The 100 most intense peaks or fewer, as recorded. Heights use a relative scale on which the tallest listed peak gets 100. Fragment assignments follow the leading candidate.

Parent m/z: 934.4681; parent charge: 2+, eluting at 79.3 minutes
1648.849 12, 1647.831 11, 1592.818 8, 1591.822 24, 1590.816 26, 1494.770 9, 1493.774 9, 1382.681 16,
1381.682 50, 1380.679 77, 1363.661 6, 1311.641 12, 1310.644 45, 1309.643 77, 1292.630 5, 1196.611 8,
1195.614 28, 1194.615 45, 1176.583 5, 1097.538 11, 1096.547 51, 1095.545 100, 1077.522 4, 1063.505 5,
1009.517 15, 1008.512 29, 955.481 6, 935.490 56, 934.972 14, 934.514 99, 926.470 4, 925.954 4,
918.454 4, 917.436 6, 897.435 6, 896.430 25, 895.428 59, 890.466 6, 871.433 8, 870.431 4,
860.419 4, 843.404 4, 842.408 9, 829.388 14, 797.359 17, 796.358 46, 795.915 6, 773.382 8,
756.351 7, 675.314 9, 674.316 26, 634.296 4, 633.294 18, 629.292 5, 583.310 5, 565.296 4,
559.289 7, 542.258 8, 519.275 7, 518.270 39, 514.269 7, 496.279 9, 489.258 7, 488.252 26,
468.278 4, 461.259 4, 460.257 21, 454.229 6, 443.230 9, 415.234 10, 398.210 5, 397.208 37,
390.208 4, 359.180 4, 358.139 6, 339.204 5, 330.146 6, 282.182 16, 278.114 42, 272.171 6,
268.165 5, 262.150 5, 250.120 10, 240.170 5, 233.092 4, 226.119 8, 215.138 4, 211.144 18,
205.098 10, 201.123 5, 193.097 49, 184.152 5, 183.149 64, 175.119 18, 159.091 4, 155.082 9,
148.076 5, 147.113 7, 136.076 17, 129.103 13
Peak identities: 175.119 [y1 +R], 262.150 [y2 +S], 390.208 [y3 +Q], 518.270 [y4 +Q], 633.294 [y5 +D], 796.358 [y6 +Y], 895.428 [y7 +V], 1008.512 [y8 +I], 1095.545 [y9 +S], 1194.615 [y10 +V], 1309.643 [y11 +D], 1380.679 [y12 +A], 1493.774 [y13 +I], 1590.816 [y14 +P], 795.915 [y14 2+], 1647.831 [y15 +G], 278.114 [b2 +[Carbamidomethyl]-YG], 488.252 [b4 +PI], 559.289 [b5 +A], 674.316 [b6 +D], 773.382 [b7 +V], 860.419 [b8 +S], 1077.522 [y9-H2O], 1292.630 [y11-NH3], 1363.661 [y12-NH3], 842.408 [b8-H2O], 955.481 [b9-H2O], 193.097 [a1], 250.120 [a2], 460.257 [a4], 925.954 [p-NH3 2+], 155.082 [int GP], 183.149 [int PI-CO], 201.123 [int SI], 211.144 [int PI], 268.165 [int GPI], 282.182 [int PIA], 339.204 [int GPIA], 397.208 [int PIAD], 496.279 [int PIADV], 583.310 [int PIADVS], 136.076 [imm. Y], 184.152 [int PI-CO isotope], 398.210 [int PIAD isotope], 461.259 [a4 isotope], 489.258 [b4 isotope], 519.275 [y4 isotope], 634.296 [y5 isotope], 675.314 [b6 isotope], 797.359 [y6 isotope], 843.404 [b8-H2O isotope], 896.430 [y7 isotope], 897.435 [y7 2nd isotope], 1009.517 [y8 isotope], 1096.547 [y9 isotope], 1195.614 [y10 isotope], 1196.611 [y10 2nd isotope], 1310.644 [y11 isotope], 1311.641 [y11 2nd isotope], 1381.682 [y12 isotope], 1382.681 [y12 2nd isotope], 1494.770 [y13 isotope], 1591.822 [y14 isotope], 1592.818 [y14 2nd isotope]
Interpretation: [Carbamidomethyl]-YGPIADVSIVYDQQSR (75%)
Precursor neutral mass: 1866.922 Da

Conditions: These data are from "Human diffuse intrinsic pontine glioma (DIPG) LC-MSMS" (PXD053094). The sample comes from Homo sapiens. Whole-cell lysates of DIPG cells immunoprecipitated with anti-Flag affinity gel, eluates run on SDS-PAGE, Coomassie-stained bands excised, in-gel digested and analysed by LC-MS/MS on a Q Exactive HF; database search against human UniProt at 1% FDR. The sample: material: anti-Flag immunoprecipitate from whole-cell lysate; extract: Flag affinity pull-down, SDS-PAGE gel bands. Protease for the digest: trypsin. MS/MS on Q Exactive HF, fragmentation by HCD.